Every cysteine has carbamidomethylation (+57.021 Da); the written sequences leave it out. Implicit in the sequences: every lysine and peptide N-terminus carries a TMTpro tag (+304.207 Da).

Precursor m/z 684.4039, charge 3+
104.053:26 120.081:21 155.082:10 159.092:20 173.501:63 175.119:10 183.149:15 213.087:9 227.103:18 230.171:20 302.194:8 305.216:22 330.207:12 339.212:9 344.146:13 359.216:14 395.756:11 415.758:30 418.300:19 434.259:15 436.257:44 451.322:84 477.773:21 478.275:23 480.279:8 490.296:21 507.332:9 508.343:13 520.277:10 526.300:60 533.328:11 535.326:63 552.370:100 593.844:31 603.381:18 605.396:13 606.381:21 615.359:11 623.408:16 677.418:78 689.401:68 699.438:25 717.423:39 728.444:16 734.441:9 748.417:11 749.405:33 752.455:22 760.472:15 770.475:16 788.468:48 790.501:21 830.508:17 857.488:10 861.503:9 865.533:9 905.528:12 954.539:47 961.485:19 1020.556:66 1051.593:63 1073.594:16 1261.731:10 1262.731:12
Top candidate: ANLNLENLLEATK
Est. probability: 99%
Modified residues: only the fixed ones
Calculated mass: 2050.1920 Da
Precursor error: -1.0 ppm
Order not shown by the fragments: A1-N2, E6-N7
Peak identities: y2 552.370; y1 451.322; b4 717.423; y4 752.455; intact tag 305.216; b2 490.296; y3-NH3 606.381; b3 603.381; b5 830.508; y3 623.408; b7 1073.594; y3-H2O 605.396; y4-H2O 734.441; y5 865.533
Probably co-isolated: MVPGVPLPPEIQLAQR [z=3] - y1 175.119; b2 535.326; y5 615.359; b4 689.401; y6 728.444; b5 788.468; y7 857.488; y8 954.539; y9 1051.593; y11 1261.731

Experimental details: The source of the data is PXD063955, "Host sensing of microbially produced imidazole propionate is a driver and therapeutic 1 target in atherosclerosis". Species of origin: Mus musculus. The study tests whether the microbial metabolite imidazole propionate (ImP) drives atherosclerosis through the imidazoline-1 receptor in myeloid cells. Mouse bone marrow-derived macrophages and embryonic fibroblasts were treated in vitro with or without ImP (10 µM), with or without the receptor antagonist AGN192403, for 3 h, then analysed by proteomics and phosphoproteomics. The protease used was trypsin. Run on Orbitrap Fusion, fragmented with HCD.